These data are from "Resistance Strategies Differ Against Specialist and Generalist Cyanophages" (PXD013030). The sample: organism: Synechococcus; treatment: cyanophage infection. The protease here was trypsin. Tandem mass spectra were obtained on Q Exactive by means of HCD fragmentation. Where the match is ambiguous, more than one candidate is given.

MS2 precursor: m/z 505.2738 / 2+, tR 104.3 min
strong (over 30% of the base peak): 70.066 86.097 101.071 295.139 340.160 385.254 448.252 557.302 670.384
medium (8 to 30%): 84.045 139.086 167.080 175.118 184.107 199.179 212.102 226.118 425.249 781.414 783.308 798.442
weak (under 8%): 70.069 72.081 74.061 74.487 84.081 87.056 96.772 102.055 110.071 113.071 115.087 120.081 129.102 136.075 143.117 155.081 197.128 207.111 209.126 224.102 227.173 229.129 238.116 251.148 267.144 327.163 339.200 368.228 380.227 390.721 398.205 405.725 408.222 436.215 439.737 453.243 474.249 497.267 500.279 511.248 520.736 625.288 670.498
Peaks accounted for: 175.118 [y1]; 385.254 [y3]; 500.279 [y4]; 557.302 [y5]; 670.384 [y6]; 798.442 [y7]; 448.252 [y8^2]; 212.102 [b2]; 340.160 [b3]; 453.243 [b4]; 625.288 [b6]; 368.228 [y3-17]; 781.414 [y7-17]; 390.721 [y7-18^2]; 439.737 [y8-17^2]; 436.215 [b4-17]; 87.056 [a1]; 184.107 [a2]; 425.249 [a4]; 226.118 [PQ internal]; 339.200 [PQI internal]; 511.248 [PQIGD internal]; 70.066 [immonium P]; 84.045 [immonium Q-17]; 86.097 [immonium L/I]; 101.071 [immonium Q]
Possible identities:
1. (+57.02)-GPQIGDPIR, probability 85%
2. other, probability 15%
Calculated monoisotopic mass: 1008.5352 Da | Error: -2.2 ppm | Matched intensity: 74% | Cleavages seen: 7 of 8 | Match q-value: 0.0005 | Residues the ladder does not order: P7-I8